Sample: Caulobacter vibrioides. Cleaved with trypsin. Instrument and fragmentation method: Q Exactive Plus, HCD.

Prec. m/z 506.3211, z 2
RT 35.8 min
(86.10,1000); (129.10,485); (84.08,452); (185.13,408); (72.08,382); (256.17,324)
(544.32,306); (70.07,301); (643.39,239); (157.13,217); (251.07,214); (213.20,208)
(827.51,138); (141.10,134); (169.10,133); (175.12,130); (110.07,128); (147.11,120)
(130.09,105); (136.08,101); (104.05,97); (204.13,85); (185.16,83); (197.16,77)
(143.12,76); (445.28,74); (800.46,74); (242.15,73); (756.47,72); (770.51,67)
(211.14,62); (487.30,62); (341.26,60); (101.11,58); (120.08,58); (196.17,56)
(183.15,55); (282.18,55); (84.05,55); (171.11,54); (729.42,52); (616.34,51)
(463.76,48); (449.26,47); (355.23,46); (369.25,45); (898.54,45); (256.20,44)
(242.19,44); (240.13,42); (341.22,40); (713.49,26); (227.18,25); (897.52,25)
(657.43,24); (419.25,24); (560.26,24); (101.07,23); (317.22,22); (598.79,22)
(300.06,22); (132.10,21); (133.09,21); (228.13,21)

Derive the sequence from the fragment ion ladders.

The precursor ion (m/z 506.3211, charge 2+) has a neutral mass of 1010.628 Da.

Reading from the C-terminal end, the y series starts at water plus a proton (19.018):
y1 175.12: +156.10 = R
y? 487.30: +312.18 = a gap that this step does not resolve
y? 544.32: +57.02 = G
y? 643.39: +99.07 = V
y? 756.47: +113.08 = L/I
y? 827.51: +71.04 = A
y? 898.54: +71.03 = A
Whole peptide (MH+) minus the last y ion: 113.09 = L/I

b series, N-terminal residue first, counted from a proton (1.007):
b2 185.13: +184.12 = a gap that could be A + L/I
b3 256.17: +71.04 = A
b4 369.25: +113.08 = L/I

Combined: LAALVG<312.18>R. These steps give only the mass of each gap. L = Leu or Ile.

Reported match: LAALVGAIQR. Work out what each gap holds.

The gap of 312.18 is AIQ, calculated 312.180.
The whole peptide comes to 1010.624 Da, against 1010.628 measured.

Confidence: 0.99
Explained peaks:
86.10: imm(L/I)
185.13: b2
72.08: imm(V)
256.17: b3
544.32: y5
643.39: y6
157.13: a2
827.51: y8
175.12: y1
242.15: int IQ
756.47: y7
487.30: y4
341.26: a4
84.05: imm(Q-NH3)
355.23: int AALV
369.25: b4
898.54: y9
341.22: int ALVG
101.07: imm(Q)
228.13: int VGA